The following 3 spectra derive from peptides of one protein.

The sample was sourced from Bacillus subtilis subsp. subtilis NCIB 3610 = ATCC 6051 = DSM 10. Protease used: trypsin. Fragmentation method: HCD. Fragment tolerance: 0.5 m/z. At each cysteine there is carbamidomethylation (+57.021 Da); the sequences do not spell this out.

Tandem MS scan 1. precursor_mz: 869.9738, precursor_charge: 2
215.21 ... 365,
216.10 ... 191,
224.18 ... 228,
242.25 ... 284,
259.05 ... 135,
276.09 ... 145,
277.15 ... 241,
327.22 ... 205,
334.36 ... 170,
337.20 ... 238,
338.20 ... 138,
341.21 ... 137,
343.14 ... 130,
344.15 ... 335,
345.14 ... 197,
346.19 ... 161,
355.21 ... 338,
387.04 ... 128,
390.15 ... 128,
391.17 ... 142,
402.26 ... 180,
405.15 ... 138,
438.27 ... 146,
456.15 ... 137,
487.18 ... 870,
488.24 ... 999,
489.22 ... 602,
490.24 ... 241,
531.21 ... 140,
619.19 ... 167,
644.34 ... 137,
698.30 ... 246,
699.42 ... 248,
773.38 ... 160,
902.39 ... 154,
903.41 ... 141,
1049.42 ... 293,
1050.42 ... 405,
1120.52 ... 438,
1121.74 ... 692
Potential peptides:
  KLITYAFEELELNR [0.99]
Ion assignments: 402.26 y3, 531.21 y4, 644.34 y5, 773.38 y6, 902.39 y7, 1049.42 y8, 1120.52 y9, 242.25 b2, 355.21 b3, 456.15 b4, 224.18 b2-H2O, 337.20 b3-H2O, 438.27 b4-H2O, 327.22 a3

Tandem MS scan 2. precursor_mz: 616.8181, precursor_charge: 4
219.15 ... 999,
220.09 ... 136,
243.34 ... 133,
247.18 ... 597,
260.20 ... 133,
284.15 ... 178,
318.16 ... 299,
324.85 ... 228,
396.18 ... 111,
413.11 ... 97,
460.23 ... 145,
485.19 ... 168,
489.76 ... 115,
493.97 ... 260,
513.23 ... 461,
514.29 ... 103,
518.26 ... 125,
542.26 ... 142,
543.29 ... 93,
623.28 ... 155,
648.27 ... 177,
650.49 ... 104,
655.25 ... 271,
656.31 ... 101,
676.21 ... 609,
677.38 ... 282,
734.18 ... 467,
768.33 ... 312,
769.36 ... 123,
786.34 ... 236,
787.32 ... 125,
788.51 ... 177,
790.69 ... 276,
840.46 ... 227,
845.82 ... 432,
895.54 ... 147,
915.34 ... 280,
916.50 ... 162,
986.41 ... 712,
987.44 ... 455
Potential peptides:
  ARDGLYVNGMHHDLVYYSLLK [0.99]
Ion assignments: 260.20 y2, 460.23 y4, 623.28 y5, 786.34 y6, 788.51 y13++, 845.82 y14++, 513.23 b5, 734.18 b13++, 489.76 b13+++, 790.69 b14++, 485.19 a5, 648.27 a6, 676.21 b6 or b12++, 514.29 b5 13C, 787.32 y6 13C

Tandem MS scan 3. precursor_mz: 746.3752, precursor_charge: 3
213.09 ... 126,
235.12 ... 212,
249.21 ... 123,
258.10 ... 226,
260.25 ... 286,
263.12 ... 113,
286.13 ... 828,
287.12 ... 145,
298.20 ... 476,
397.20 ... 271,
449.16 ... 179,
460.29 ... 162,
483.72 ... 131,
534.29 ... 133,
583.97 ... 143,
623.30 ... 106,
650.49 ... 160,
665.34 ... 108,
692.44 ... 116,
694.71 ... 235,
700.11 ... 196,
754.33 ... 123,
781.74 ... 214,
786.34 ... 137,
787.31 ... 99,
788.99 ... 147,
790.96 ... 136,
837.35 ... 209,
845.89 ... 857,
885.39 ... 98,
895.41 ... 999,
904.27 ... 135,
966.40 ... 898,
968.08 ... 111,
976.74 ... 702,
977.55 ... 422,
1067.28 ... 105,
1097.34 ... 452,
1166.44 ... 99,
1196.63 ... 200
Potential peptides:
  DGLYVNGMHHDLVYYSLLK [0.99]
Ion assignments: 260.25 y2, 460.29 y4, 623.30 y5, 786.34 y6, 885.39 y7, 694.71 y11++, 845.89 y14++, 895.41 y15++, 976.74 y16++, 286.13 b3, 449.16 b4, 258.10 a3

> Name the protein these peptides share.
Putative ribosomal N-acetyltransferase YdaF (ydaF, P96579).

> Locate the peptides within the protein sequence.
KLITYAFEELELNR (116-129), ARDGLYVNGMHHDLVYYSLLK (156-176), DGLYVNGMHHDLVYYSLLK (158-176).

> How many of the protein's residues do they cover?
In residues: 35 of 183, or 19%.